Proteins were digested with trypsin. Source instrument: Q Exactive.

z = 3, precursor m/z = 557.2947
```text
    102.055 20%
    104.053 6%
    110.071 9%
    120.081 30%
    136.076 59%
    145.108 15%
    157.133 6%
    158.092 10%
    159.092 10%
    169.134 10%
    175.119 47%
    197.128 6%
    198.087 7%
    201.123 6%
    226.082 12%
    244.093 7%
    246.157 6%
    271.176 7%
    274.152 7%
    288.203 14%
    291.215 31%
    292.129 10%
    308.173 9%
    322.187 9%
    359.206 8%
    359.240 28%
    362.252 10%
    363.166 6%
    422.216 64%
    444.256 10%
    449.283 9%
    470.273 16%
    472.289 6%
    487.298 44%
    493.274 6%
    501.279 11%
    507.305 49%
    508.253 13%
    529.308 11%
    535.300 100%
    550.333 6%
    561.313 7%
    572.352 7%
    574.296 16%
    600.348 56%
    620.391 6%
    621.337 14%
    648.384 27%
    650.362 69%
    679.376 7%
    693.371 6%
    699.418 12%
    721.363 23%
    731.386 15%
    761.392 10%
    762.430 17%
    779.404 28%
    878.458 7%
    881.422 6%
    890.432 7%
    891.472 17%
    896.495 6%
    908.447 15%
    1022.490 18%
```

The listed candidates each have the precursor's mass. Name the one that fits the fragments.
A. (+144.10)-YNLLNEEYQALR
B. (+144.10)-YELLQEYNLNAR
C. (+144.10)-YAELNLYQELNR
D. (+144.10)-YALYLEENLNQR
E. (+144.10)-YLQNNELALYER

Pick A, (+144.10)-YNLLNEEYQALR.

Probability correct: 99%
Peak labels: 102.055 = imm E, 136.076 = imm Y, 145.108 = tag ion, 158.092 = y1-NH3+, 175.119 = y1+, 226.082 = internal NE-H2O, 244.093 = internal NE, 271.176 = y2-NH3+, 288.203 = y2+, 292.129 = internal YQ, 308.173 = b1+, 359.240 = y3+, 363.166 = internal YQA, 422.216 = b2+, 470.273 = y4-NH3+, 487.298 = y4+, 507.305 = a3+, 535.300 = b3+, 620.391 = a4+, 648.384 = b4+, 650.362 = y5+, 761.392 = y6-H2O+, 762.430 = b5+, 779.404 = y6+, 890.432 = y7-H2O+, 891.472 = b6+, 908.447 = y7+, 1022.490 = y8+